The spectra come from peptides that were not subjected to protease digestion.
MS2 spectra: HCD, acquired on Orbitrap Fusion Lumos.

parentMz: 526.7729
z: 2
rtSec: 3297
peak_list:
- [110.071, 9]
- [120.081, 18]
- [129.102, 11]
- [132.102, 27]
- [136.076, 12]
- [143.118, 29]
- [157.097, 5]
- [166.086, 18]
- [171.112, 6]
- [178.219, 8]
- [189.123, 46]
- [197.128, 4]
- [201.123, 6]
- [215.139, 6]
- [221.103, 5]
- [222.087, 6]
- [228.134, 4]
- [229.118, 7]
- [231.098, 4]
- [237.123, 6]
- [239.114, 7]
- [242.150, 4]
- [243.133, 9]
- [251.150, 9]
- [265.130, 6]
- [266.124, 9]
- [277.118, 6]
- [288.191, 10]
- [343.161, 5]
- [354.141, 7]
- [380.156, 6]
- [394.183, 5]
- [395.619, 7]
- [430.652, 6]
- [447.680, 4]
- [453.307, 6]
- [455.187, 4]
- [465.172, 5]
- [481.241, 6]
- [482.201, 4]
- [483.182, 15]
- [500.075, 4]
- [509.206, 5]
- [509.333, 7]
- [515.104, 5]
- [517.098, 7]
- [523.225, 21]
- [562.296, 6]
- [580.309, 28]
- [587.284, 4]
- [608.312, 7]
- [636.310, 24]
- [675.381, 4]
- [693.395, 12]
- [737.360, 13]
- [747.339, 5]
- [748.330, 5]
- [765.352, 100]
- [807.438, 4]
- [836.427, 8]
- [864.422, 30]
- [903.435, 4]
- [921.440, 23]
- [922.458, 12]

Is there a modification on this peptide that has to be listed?
No.

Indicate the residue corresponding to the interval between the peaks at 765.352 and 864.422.
The difference is 99.070, which corresponds to valine (V), residue mass 99.068.

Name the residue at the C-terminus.
The residue is leucine or isoleucine (L/I).

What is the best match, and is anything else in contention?
HQQELEVGI - very high, 99%

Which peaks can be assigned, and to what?
132.102 = y1, 189.123 = y2, 288.191 = y3, 266.124 = b2, 394.183 = b3, 523.225 = b4, 636.310 = b5, 765.352 = b6, 864.422 = b7, 921.440 = b8, 171.112 = y2-H2O, 747.339 = b6-H2O, 748.330 = b6-NH3, 903.435 = b8-H2O, 608.312 = a5, 737.360 = a6, 836.427 = a7, 129.102 = internal VG-CO, 157.097 = internal VG, 201.123 = internal EV-CO, 215.139 = internal EL-CO, 229.118 = internal EV, 243.133 = internal EL, 110.071 = H immonium

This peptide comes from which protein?
Utrophin (UTRN, P46939), residues 2017 to 2025.

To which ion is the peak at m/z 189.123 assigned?
Peak at m/z 189.123, assigned y2: the last 2 residues (GI), charge 1+.

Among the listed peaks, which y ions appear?
y1, y2 and y3.